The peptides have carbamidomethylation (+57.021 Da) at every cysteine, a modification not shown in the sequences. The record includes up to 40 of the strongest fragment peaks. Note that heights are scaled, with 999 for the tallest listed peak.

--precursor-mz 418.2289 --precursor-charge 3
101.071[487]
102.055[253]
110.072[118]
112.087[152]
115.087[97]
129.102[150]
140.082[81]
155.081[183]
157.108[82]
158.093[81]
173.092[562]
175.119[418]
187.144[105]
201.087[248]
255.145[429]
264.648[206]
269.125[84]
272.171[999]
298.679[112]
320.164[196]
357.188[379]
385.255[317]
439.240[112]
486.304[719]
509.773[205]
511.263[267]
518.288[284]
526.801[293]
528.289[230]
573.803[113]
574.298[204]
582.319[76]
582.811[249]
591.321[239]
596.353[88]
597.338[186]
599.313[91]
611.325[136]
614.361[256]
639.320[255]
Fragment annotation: 175.119: y1; 272.171: y2; 385.255: y3; 486.304: y4; 614.361: y5; 526.801: y9^2; 591.321: y10^2; 201.087: b2; 357.188: b3; 511.263: b5; 639.320: b6; 320.164: b6^2; 157.108: y1-H2O; 158.093: y1-NH3; 255.145: y2-NH3; 596.353: y5-H2O; 597.338: y5-NH3; 298.679: y5-H2O^2; 518.288: y9-NH3^2; 582.319: y10-H2O^2; 582.811: y10-NH3^2; 173.092: a2; 611.325: a6; 155.081: internal-PG; 439.240: internal-RPGQ; 101.071: imm Q; 102.055: imm E; 112.087: imm R-NH3
Best match: AERPGQQTIPR
ID confidence: 99%
Calculated monoisotopic mass: 1251.6684 Da
Precursor mass error: -2.8 ppm
Share of listed intensity explained: 83%
Backbone bonds with an ion: 9 of 10
From protein: Histidine--tRNA ligase (hisS, Q9A2P3)
Observed mass: 1251.665 Da
Order not shown by the fragments: P4-G5

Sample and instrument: Species of origin: Caulobacter vibrioides. Sample details: strain: NA1000 derivative; material: cells; extract: anti-FLAG co-immunoprecipitation after formaldehyde crosslinking. enzyme=trypsin. How were the spectra acquired? On Q Exactive Plus, using HCD.